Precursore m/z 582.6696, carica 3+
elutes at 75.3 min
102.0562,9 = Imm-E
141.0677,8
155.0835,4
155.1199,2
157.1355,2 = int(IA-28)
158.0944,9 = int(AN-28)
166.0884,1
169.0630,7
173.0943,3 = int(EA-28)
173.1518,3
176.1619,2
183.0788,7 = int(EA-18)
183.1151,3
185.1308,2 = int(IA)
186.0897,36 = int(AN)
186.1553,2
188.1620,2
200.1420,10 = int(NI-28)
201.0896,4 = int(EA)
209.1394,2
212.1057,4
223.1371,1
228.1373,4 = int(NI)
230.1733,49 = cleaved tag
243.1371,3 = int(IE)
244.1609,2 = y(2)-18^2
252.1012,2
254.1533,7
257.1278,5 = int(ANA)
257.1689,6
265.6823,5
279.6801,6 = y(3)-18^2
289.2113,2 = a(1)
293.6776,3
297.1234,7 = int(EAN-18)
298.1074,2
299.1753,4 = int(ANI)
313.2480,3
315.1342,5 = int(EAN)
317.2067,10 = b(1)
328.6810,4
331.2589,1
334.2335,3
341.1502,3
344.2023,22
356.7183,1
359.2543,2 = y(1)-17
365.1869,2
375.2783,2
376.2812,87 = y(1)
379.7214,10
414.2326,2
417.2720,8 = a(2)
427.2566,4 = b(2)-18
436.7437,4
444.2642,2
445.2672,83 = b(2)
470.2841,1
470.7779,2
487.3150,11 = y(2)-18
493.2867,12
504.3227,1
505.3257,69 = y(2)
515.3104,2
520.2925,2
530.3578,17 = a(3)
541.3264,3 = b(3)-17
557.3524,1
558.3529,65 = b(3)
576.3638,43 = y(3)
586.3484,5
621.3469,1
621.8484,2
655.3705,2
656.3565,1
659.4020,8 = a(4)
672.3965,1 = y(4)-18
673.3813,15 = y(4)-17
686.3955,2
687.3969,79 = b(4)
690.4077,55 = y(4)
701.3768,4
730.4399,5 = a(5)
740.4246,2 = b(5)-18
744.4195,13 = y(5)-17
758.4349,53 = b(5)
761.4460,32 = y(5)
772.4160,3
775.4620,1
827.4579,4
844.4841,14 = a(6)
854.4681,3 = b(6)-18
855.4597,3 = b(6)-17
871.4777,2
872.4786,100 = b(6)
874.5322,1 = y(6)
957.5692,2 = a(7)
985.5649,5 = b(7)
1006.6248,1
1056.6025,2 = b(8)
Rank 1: [+229.1629]-SQIEANIANAEK[+229.1629] (high)
Modified residues: a TMT 6/10/11-plex tag on the N-terminus and a TMT 6/10/11-plex tag on K12 | Precursor error: +8.3 ppm | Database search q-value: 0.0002 | Protein: ATP synthase subunit b (atpF, Q24MN7) | Location: 41-52 | Observed mass: 1744.987 Da | Residues the ladder does not order: none

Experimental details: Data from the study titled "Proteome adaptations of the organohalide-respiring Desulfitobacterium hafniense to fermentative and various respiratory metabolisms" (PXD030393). The sample is from Desulfitobacterium hafniense DCB-2. Sample details: strain: DCB-2; material: cells; extract: OFF-Gel peptide fraction; fraction: 02. Protease for the digest: trypsin. The spectra come from Orbitrap Fusion Lumos, and fragmentation was by HCD.